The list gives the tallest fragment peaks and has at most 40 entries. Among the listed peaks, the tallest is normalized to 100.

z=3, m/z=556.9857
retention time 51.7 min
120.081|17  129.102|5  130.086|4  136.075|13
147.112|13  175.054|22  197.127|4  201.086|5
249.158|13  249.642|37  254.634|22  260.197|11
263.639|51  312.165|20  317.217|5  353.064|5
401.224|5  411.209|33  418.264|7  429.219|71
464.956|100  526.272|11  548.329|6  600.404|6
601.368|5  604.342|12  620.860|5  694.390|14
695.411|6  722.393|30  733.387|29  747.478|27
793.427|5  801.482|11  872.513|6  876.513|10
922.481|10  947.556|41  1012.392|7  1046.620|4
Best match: RGQSPPVAEFNLLLK (0.99)
Elemental formula: C76H125N21O21; Theoretical neutral mass: 1667.9359 Da; Precursor error: -0.4 ppm; Intensity explained: 58%; Source protein: FERM domain-containing protein 3 (FRMD3, A2A2Y4); Protein positions: 199-213; Neutral mass: 1667.935 Da; Order taken from the database: R1-S4, N11-L13
Matched peaks:
- 120.081: F immonium
- 129.102: y1-H2O
- 130.086: y1-NH3
- 147.112: y1
- 197.127: int(PV)
- 201.086: int(AE)
- 254.634: b5-H2O^2
- 260.197: y2
- 263.639: b5^2
- 312.165: b6^2
- 401.224: a4
- 411.209: b4-H2O
- 429.219: b4
- 526.272: b5
- 600.404: y5
- 620.860: y11^2
- 722.393: b7
- 747.478: y6
- 793.427: b8
- 876.513: y7
- 922.481: b9
- 947.556: y8
- 1046.620: y9

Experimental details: The origin of the sample is Homo sapiens. Fragmentation was carried out by HCD.